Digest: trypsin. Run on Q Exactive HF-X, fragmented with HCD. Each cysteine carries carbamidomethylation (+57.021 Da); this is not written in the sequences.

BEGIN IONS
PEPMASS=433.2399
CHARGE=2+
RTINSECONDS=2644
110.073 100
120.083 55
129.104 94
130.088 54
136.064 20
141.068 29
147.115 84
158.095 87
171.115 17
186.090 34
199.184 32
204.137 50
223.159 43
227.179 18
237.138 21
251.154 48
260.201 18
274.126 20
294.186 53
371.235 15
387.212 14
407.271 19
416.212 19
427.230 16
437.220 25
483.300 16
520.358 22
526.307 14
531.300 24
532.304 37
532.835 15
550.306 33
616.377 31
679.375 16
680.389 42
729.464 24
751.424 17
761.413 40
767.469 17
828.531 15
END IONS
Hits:
  NACLIFK [confident]
PTMs: only the fixed ones
Theoretical neutral mass: 864.4528 Da
Mass error: +14.4 ppm
Share of listed intensity explained: 43%
Bonds covered: 6 of 6
From protein: 3-oxoacyl-[acyl-carrier-protein] synthase 2 (fabF, A0A1D2KUI8)
Location: 402-408
Organism: Brochothrix thermosphacta
Measured neutral mass: 864.465 Da
Termini: one end was not made by the enzyme
Stretches of unproven order: none
Peaks accounted for: 120.08 is immonium F | 129.10 is y1-H2O | 130.09 is y1-NH3 | 147.12 is y1 | 158.10 is a2 | 186.09 is b2 | 294.19 is y2 | 387.21 is internal CLI | 407.27 is y3 | 520.36 is y4 | 680.39 is y5 | 751.42 is y6